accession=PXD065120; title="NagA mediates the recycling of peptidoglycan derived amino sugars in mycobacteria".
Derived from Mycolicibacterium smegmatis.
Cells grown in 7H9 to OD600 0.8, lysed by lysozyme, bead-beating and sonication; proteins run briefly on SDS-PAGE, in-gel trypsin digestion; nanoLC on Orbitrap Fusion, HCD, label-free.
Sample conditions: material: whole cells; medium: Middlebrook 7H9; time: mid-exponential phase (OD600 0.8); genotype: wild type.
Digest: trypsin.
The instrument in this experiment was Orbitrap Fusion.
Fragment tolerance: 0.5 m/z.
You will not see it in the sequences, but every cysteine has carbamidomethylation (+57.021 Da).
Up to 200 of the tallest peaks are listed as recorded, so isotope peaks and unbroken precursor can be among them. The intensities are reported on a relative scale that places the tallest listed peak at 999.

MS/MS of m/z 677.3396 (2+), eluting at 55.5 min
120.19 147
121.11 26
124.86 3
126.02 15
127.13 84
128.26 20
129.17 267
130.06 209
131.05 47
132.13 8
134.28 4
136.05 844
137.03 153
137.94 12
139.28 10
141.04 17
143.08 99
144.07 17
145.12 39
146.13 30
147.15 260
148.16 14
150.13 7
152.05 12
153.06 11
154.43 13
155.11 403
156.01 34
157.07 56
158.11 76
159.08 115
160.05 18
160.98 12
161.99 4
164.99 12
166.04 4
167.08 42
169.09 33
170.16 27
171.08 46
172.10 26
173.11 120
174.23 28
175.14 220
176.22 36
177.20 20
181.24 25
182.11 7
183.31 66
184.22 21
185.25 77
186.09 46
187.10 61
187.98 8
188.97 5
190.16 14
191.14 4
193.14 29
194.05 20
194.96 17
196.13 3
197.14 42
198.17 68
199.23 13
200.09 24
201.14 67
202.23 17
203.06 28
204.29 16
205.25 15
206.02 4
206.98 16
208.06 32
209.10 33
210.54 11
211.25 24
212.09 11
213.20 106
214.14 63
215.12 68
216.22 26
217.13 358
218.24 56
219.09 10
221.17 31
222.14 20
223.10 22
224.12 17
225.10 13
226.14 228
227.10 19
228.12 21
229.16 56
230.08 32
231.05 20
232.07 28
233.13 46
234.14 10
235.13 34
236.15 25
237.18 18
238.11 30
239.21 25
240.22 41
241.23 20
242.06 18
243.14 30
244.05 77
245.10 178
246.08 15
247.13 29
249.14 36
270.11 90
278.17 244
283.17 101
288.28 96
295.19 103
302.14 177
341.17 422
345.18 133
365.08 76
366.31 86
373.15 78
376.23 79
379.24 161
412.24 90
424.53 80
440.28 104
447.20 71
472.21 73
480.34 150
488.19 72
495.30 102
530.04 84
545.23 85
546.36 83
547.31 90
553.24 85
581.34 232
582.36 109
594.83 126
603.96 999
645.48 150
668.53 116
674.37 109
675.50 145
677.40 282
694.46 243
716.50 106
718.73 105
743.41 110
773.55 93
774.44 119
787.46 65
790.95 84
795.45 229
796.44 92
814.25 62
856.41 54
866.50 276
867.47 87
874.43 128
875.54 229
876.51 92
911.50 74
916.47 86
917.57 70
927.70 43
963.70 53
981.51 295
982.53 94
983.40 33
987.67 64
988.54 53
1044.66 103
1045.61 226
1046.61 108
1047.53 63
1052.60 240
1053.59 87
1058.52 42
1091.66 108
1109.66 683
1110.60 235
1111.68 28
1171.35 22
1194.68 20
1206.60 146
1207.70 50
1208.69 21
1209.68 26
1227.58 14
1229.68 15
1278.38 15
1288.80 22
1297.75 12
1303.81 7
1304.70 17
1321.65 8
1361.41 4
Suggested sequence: FPGADATLTTTMK [99%]
Elemental formula: C59H96N14O20S; Calculated mass: 1352.6646 Da; Mass error: +0.0 ppm; Share of listed intensity explained: 39%; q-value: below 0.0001; Source protein: Carbamoyl phosphate synthase large chain (carB, A0QWS5); Location: 371-383; Precursor neutral mass: 1352.665 Da; Order not shown by the fragments: none
Peak assignments: 147.15 y1, 278.17 y2, 379.24 y3, 480.34 y4, 581.34 y5, 694.46 y6, 795.45 y7, 866.50 y8, 981.51 y9, 1052.60 y10, 1109.66 y11, 1206.60 y12, 603.96 y12^2+, 245.10 b2, 302.14 b3, 373.15 b4, 488.19 b5, 773.55 b8, 874.43 b9, 129.17 y1-18, 856.41 b9-18, 1058.52 b11-18, 217.13 a2, 345.18 a4, 668.53 parent-18^2+, 582.36 y5 iso1, 796.44 y7 iso1, 867.47 y8 iso1, 982.53 y9 iso1, 1053.59 y10 iso1, 1110.60 y11 iso1